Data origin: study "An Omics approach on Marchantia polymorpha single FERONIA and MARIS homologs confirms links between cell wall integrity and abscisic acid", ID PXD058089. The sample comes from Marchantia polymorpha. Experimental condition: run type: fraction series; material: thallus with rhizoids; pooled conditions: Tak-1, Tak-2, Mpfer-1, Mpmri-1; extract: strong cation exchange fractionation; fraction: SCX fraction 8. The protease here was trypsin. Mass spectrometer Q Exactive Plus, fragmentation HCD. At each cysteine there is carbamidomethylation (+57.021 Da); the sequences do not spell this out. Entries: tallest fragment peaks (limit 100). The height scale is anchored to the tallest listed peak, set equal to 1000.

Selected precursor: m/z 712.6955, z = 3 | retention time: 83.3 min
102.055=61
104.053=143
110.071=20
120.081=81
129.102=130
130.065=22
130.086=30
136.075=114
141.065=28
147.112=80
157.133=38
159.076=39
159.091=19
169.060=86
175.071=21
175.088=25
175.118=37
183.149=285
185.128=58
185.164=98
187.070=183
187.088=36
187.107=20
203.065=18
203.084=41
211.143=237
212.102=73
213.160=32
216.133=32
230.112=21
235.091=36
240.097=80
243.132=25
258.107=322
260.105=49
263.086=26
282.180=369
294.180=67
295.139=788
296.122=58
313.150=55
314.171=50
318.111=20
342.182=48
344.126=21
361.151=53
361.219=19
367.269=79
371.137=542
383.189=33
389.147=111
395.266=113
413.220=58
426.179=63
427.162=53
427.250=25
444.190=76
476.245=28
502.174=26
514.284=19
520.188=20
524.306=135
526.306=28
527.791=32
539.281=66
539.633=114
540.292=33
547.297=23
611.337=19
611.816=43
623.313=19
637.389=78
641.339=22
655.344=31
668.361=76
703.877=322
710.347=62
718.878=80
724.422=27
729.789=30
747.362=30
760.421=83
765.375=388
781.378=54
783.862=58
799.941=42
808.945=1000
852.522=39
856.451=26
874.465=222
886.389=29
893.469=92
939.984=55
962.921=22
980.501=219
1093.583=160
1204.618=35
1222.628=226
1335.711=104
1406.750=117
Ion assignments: 147.112 (y1) | 294.180 (y2) | 539.281 (y5) | 765.375 (y7) | 383.189 (y7^2+) | 893.469 (y8) | 980.501 (y9) | 1093.583 (y10) | 547.297 (y10^2+) | 1222.628 (y11) | 611.816 (y11^2+) | 1335.711 (y12) | 668.361 (y12^2+) | 1406.750 (y13) | 703.877 (y13^2+) | 760.421 (y14^2+) | 808.945 (y15^2+) | 874.465 (y16^2+) | 939.984 (y17^2+) | 187.070 (b2) | 258.107 (b3) | 389.147 (b4) | 520.188 (b5) | 129.102 (y1-H2O) | 130.086 (y1-NH3) | 747.362 (y7-H2O) | 1204.618 (y11-H2O) | 799.941 (y15-H2O^2+) | 169.060 (b2-H2O) | 240.097 (b3-H2O) | 371.137 (b4-H2O) | 502.174 (b5-H2O) | 102.055 (a1) | 159.076 (a2) | 230.112 (a3) | 361.151 (a4) | 157.133 (IA-CO internal) | 175.088 (AM-CO internal) | 183.149 (PI-CO internal) | 185.128 (IA internal) | 203.084 (AM internal) | 211.143 (PI internal) | 216.133 (SK internal) | 235.091 (MM-CO internal) | 243.132 (IE internal) | 260.105 (GAM internal) | 263.086 (MM internal) | 282.180 (PIA internal) | 314.171 (AIE internal) | 342.182 (MPI internal) | 395.266 (PIAI internal) | 413.220 (MPIA internal) | 427.250 (IAIE internal) | 524.306 (PIAIE internal) | 637.389 (PIAIEL internal) | 104.053 (imm. M) | 120.081 (imm. F)
First choice: EGAMMPIAIELSKPEGSTFK (prob. 99%)
Monoisotopic mass: 2135.0643 Da | Intensity explained: 74% | Bonds covered: 15 of 19 | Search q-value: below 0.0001 | Neutral mass: 2135.065 Da | Order not fixed by the main ion series: E1-G2, P14-E15, G16-T18